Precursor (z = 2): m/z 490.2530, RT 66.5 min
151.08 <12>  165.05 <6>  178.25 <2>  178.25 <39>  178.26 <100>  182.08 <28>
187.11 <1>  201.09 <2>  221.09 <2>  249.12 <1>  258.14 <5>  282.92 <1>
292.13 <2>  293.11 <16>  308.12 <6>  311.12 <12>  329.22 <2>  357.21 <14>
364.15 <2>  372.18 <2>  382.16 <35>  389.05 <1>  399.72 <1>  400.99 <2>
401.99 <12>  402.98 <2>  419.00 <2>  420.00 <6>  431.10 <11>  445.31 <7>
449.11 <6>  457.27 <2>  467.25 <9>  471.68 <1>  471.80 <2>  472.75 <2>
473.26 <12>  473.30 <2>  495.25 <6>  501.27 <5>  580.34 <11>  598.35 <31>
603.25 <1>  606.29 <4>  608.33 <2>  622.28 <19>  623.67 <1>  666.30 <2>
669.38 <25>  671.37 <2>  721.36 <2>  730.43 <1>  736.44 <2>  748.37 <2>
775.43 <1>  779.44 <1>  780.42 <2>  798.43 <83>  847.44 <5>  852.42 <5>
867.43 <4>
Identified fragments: 182.08 [y1 +Y]; 311.12 [y2 +E]; 382.16 [y3 +A]; 495.25 [y4 +I]; 608.33 [y5 +I]; 372.18 [b3 +EEI]; 598.35 [b5 +II]; 669.38 [b6 +A]; 798.43 [b7 +E]; 293.11 [y2-H2O]; 364.15 [y3-H2O]; 467.25 [b4-H2O]; 580.34 [b5-H2O]; 201.09 [internal-AE]
First choice: EEIIIAEY, 99%
Elemental formula: C45H70N8O16; Monoisotopic mass: 978.4910 Da; Bond coverage: 5 of 7; Source protein: NEDD8 ultimate buster 1 (NUB1, Q9Y5A7); Residues: 594-601; Taxon: Homo sapiens; Precursor neutral mass: 978.491 Da

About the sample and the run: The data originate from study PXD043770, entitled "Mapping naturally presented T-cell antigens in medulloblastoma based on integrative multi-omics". Sampled organism(s): Homo sapiens. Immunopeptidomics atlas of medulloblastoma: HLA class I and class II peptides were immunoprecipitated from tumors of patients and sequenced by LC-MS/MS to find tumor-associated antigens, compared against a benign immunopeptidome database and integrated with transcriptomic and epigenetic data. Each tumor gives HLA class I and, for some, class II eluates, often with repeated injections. No enzymatic digestion preceded the measurement of these peptides. Data were collected with CID fragmentation on Orbitrap Fusion Lumos.